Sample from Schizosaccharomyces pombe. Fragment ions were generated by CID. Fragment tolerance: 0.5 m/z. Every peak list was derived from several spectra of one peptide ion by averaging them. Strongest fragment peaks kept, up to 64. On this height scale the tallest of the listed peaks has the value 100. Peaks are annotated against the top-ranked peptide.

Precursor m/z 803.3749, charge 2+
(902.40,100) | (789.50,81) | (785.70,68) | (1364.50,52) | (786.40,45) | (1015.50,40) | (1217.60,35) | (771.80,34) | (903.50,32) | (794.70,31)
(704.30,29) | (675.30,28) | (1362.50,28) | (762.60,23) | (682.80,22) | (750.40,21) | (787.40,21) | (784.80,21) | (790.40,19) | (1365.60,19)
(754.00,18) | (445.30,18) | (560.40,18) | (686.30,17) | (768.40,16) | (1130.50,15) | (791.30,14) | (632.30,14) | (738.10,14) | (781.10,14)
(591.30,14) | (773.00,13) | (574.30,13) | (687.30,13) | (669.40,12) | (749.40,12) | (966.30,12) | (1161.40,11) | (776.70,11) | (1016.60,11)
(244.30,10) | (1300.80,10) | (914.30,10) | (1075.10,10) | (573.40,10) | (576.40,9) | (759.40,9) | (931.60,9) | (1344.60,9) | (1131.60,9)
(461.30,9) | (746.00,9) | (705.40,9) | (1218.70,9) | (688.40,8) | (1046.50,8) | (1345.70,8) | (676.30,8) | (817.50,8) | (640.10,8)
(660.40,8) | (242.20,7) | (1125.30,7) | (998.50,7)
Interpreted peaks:
- 242.20: b2+
- 244.30: y2+
- 445.30: y4+
- 560.40: y5+
- 574.30: b5-NH3+
- 591.30: b5+
- 675.30: y6+
- 682.80: y12++
- 686.30: b6-H2O+
- 704.30: b6+
- 705.40: b6+ 13C
- 789.50: y7+
- 790.40: y7+ 13C
- 794.70: parent-H2O++
- 817.50: b7+
- 902.40: y8+
- 903.50: y8+ 13C
- 931.60: b8+
- 998.50: y9-NH3+
- 1015.50: y9+
- 1016.60: y9+ 13C
- 1046.50: b9+
- 1130.50: y10+
- 1131.60: y10+ 13C
- 1161.40: b10+
- 1217.60: y11+
- 1218.70: y11+ 13C
- 1344.60: b12-H2O+
- 1345.70: b12-H2O+ 13C
- 1362.50: b12+
- 1364.50: y12+
- 1365.60: y12+ 13C
Match: LQM(ox)SDILNDDSNPK
Conf.: confident, 99%
Modified residues: oxidation on M3; Chemical formula: C65H108N18O27S; Calculated mass: 1604.7352 Da; Explained intensity: 59%; Bond coverage: 10 of 13; Protein: Calcium-transporting ATPase 2 (pmc1, Q9HDW7); Location: 170-183